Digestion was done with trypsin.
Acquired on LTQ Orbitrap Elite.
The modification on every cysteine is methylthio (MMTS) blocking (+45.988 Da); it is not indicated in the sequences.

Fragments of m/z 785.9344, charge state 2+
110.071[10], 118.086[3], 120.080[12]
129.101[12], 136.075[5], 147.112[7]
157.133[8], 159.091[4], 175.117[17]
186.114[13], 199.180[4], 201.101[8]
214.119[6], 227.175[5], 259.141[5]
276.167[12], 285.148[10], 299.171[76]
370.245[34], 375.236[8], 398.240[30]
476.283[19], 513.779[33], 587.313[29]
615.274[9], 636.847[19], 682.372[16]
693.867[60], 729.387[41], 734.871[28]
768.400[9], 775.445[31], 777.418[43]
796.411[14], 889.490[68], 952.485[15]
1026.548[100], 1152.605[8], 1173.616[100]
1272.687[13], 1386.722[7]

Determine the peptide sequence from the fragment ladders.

Precursor record: m/z 785.9344 | charge 2+ | neutral mass 1569.854 Da.

Start at 19.018 (water plus a proton) and follow the y series from the C-terminus:
y1 175.117: +156.099 = R
y2 276.167: +101.050 = T
y3 375.236: +99.069 = V
y4 476.283: +101.047 = T
y6 775.445: +299.162 = a gap that may be L/I + W (this step gives no order)
y7 889.490: +114.045 = N
y8 1026.548: +137.058 = H
y9 1173.616: +147.068 = F
y10 1272.687: +99.071 = V
y11 1386.722: +114.035 = N
Last y -> MH+ (whole peptide): 184.14 = a gap that may be A + L/I (this step gives no order)

b series read N-terminus first; origin at a proton (1.007):
b(n) 299.171: +298.164 = a gap, left open
b(n) 398.240: +99.069 = V
b(n) 682.372: +284.132 = a gap that may be F + H (this step gives no order)
b(n) 796.411: +114.039 = N

That gives {184.14}NVFHN{299.162}TVTR; these steps do not settle the rest.

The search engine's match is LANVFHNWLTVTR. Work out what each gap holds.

184.14: LA, 184.121 by calculation
299.162: WL, 299.163 by calculation
Calculated mass 1569.842 Da; observed 1569.854 Da.

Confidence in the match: high
Assignments: immonium H = 110.071 | immonium F = 120.080 | a2 = 157.133 | immonium W = 159.091 | y1 = 175.117 | NV internal = 214.119 | y2-NH3 = 259.141 | y2 = 276.167 | b3 = 299.171 | a4 = 370.245 | y3 = 375.236 | b4 = 398.240 | y4 = 476.283 | y8²⁺ = 513.779 | y9²⁺ = 587.313 | y10²⁺ = 636.847 | b6 = 682.372 | y11²⁺ = 693.867 | y12²⁺ = 729.387 | y6 = 775.445 | prec-NH3²⁺ = 777.418 | b7 = 796.411 | y7 = 889.490 | y8 = 1026.548 | y9 = 1173.616 | y10 = 1272.687 | y11 = 1386.722